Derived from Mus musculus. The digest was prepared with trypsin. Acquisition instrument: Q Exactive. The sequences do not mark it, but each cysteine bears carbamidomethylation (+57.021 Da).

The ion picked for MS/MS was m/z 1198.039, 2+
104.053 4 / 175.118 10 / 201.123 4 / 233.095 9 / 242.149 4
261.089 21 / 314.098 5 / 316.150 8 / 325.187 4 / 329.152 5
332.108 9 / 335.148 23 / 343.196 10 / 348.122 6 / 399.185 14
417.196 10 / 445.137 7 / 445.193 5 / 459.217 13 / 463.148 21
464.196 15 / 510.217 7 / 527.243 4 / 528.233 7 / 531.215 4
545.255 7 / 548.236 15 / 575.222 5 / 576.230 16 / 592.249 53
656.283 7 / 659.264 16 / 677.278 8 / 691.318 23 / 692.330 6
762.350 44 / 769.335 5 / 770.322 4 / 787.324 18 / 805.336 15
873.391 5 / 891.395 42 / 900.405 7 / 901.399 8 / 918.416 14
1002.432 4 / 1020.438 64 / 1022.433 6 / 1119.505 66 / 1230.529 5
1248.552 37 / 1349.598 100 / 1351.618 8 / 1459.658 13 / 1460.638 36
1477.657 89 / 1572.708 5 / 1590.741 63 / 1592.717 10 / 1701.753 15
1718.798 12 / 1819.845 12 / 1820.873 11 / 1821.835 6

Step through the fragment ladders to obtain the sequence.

Precursor m/z = 1198.039, charge = 2+, neutral mass = 2394.063 Da.

We read the y series from the C-terminus, starting from water plus a proton (19.018):
y1 175.118: +156.100 = R
y2 335.148: +160.030 = C(+57.02)
y3 464.196: +129.048 = E
y4 592.249: +128.053 = Q
y5 691.318: +99.069 = V
y6 762.350: +71.032 = A
y7 891.395: +129.045 = E
y8 1020.438: +129.043 = E
y9 1119.505: +99.067 = V
y10 1248.552: +129.047 = E
y11 1349.598: +101.046 = T
y12 1477.657: +128.059 = Q
y13 1590.741: +113.084 = L/I
y14 1718.798: +128.057 = Q
y15 1819.845: +101.047 = T
Mass difference, last y ion to MH+: 575.23 = a gap (residues unknown)

b ions read from the N-terminal end; the starting point is a proton (1.007):
b2 261.089: +260.082 = tentatively E + M, order unknown
b3 348.122: +87.033 = S
b4 463.148: +115.026 = D
b5 576.230: +113.082 = L/I
b6 677.278: +101.048 = T
b7 805.336: +128.058 = Q
b8 918.416: +113.080 = L/I

Partial sequence: [260.082]SDLTQLQTEVEEAVQECR. Any L could be I.

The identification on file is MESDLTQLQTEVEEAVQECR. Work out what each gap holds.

The gap of 260.082 is ME, calculated 260.083.
Peptide mass: 2394.068 Da (calculated).

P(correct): 99%
Fragment assignments:
  104.053 Imm-M
  175.118 y1
  233.095 a2
  242.149 int(QL)
  261.089 b2
  314.098 int(ESD-H2O)
  316.150 int(SDL)
  325.187 int(LTQ-H2O)
  332.108 int(ESD)
  335.148 y2
  343.196 int(LTQ)
  348.122 b3
  417.196 int(SDLT)
  445.137 b4-H2O
  445.193 int(ESDL)
  463.148 b4
  464.196 y3
  548.236 a5
  575.222 y4-NH3
  576.230 b5
  592.249 y4
  659.264 b6-H2O
  677.278 b6
  691.318 y5
  762.350 y6
  787.324 b7-H2O
  805.336 b7
  873.391 y7-H2O
  891.395 y7
  900.405 b8-H2O
  901.399 b8-NH3
  918.416 b8
  1002.432 y8-H2O
  1020.438 y8
  1119.505 y9
  1230.529 y10-H2O
  1248.552 y10
  1349.598 y11
  1460.638 y12-NH3
  1477.657 y12
  1590.741 y13
  1701.753 y14-NH3
  1718.798 y14
  1819.845 y15